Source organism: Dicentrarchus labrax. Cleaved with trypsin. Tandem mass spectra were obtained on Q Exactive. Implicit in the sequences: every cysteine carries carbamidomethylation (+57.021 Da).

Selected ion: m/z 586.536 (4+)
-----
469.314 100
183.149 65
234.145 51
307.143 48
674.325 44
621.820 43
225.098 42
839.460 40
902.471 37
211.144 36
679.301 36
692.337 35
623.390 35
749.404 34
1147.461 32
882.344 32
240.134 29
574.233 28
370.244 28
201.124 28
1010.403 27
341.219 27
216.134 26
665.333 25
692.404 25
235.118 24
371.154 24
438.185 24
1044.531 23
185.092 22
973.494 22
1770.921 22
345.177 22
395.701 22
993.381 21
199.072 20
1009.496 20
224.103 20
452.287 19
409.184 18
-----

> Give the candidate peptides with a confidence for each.
KQLVPGSEFPLHQENSNMCK, very high

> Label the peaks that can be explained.
183.149 internal PL-CO, 211.144 internal PL, 240.134 b2-NH3, 307.143 y2, 341.219 internal QLV, 370.244 b3, 371.154 internal PGSE, 438.185 y3, 452.287 b4-NH3, 469.314 b4, 574.233 y9^2, 623.390 b6, 679.301 y11^2, 692.404 b7-H2O, 839.460 b8, 882.344 y7, 993.381 y8-NH3, 1010.403 y8, 1147.461 y9

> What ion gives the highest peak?
m/z 469.314 is due to b4, that is, the first 4 residues (KQLV), charge 1+.

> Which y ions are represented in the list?
y2, y3, y7, y8, y9 and y11.

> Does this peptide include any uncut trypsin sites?
It contains 1, located after K1.